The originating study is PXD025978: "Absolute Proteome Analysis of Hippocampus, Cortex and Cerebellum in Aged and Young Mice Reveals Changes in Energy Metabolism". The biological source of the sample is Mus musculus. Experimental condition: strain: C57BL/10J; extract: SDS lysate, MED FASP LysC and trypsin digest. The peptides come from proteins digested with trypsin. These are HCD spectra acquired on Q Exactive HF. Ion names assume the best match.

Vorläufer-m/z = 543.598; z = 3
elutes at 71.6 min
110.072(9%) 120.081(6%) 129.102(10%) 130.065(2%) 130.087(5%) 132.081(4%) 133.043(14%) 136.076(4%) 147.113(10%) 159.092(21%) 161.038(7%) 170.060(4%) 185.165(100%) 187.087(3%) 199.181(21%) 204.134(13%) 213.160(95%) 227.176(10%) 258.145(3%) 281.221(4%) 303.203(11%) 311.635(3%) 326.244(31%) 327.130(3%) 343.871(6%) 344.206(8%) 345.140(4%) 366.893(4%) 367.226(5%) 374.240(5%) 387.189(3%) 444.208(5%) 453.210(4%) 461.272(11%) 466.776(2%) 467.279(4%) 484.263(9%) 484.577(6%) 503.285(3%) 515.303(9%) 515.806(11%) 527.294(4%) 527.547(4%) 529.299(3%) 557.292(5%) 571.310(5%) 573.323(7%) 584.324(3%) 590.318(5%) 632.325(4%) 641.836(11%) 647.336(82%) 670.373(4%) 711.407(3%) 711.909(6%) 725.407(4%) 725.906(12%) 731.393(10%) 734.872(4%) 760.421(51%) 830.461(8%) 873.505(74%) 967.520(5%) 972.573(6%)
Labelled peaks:
147.113  y_1
503.285  y_4
632.325  y_5
731.393  y_6
830.461  y_7
967.520  y_8
484.263  y_8++
584.324  y_10++
641.836  y_11++
734.872  y_12++
161.038  b_2
129.102  y_1-H2O
130.087  y_1-NH3
258.145  y_2-H2O
387.189  y_3-NH3
133.043  a_2
110.072  Imm-H
159.092  Imm-W
First choice: GCWDSIHVVEVQEK - 99%
Elemental formula: C71H109N19O23S | Theoretical neutral mass: 1627.7664 Da | Share of listed intensity explained: 17% | Cleavages seen: 9 of 13 | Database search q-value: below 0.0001 | Protein's organism: Mus musculus | Observed mass: 1627.772 Da | Residues the ladder does not order: G1-C2, S5-I6, V11-E13